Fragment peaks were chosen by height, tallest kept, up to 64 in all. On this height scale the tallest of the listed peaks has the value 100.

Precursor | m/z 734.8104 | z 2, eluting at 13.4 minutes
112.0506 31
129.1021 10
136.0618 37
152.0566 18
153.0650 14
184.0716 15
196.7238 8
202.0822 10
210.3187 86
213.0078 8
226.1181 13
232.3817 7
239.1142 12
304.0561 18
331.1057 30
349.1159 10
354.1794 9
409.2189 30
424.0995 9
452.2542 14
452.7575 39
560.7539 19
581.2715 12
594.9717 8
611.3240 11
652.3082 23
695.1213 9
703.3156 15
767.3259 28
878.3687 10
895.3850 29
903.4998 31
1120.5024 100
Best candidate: GGSM(ox)PQQDAGDYAR [very strong]
Modified residues: oxidation on M4
Monoisotopic mass: 1467.6049 Da
Error: +0.9 ppm
Share of listed intensity explained: 47%
Backbone bonds with an ion: 7 of 13
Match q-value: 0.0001
Source protein: Myosin light chain 2, putative (TGME49_297470, S8FBF7)
Organism: Toxoplasma gondii
Order taken from the database: G1-S3, P5-Q6, G10-D11, Y12-R14
Fragment ions:
* 184.0716 = b3-H2O
* 202.0822 = b3
* 226.1181 = int. PQ
* 331.1057 = b4-H2O
* 349.1159 = b4
* 354.1794 = int. PQQ
* 409.2189 = y3
* 560.7539 = y10^2
* 581.2715 = y5
* 652.3082 = y6
* 767.3259 = y7
* 878.3687 = y8-NH3
* 895.3850 = y8
* 1120.5024 = y10

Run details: The sample was prepared from Toxoplasma gondii. The protease here was trypsin. Instrument | Q Exactive HF.